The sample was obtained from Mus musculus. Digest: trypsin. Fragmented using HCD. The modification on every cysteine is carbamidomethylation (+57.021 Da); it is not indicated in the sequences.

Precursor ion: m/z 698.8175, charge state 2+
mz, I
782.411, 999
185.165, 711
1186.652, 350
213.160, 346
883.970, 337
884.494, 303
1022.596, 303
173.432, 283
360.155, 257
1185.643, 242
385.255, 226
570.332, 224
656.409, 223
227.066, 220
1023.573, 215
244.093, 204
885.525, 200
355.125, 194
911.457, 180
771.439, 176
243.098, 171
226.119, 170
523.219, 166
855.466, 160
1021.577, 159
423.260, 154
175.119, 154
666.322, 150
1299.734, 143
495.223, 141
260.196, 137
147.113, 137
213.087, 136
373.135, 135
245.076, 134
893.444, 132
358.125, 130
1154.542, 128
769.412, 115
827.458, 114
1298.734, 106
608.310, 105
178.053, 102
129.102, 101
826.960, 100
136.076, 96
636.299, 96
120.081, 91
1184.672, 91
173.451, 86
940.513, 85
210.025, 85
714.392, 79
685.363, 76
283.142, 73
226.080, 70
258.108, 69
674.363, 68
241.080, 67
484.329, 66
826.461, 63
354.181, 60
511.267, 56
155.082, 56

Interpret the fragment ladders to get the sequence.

The neutral mass is 1395.620 Da for the 2+ precursor at m/z 698.8175.

Take water plus a proton (19.018) as the start and read the y series from the C-terminus:
y1 147.113: +128.095 = K
y2 260.196: +113.083 = L/I
y3 423.260: +163.064 = Y
y4 570.332: +147.072 = F
y5 685.363: +115.031 = D
y6 782.411: +97.048 = P
y7 911.457: +129.046 = E
y9 1154.542: +243.085 = a mass that would fit D + Q, or E + N, or G + W
MH+ - last y ion: 242.09 = a mass that would fit N + Q

b series (read from the N-terminus; start 1.007, a proton):
b2 243.098: +242.091 = a mass that would fit N + Q
b3 358.125: +115.027 = D

From b 358.125, y 911.457 and the neutral mass: 128.05 = Q

Partial sequence: <gap 242.091>DQEPDFYLK. I and L are not distinguished.

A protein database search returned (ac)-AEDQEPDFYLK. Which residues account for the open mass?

(ac)-AE weighs 242.090, for the gap of 242.091.
Whole peptide: calculated 1395.619 Da, measured 1395.620.

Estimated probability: 99%
Peak labels: 120.081 [immonium F], 129.102 [y(1)-H2O], 136.076 [immonium Y], 147.113 [y(1)], 243.098 [b(2)], 260.196 [y(2)], 355.125 [int. EDQ-H2O], 358.125 [b(3)], 360.155 [int. PDF], 373.135 [int. EDQ], 423.260 [y(3)], 523.219 [int. PDFY], 570.332 [y(4)], 685.363 [y(5)], 782.411 [y(6)], 893.444 [y(7)-H2O], 911.457 [y(7)], 1154.542 [y(9)]
Probably co-isolated: LVIGGPQQLYHLDATVPLR/3 at m/z 697.40, with 175.119 [y(1)], 213.160 [b(2)], 385.255 [y(3)], 484.329 [y(4)], 656.409 [y(6)], 771.439 [y(7)], 1021.577 [y(9)]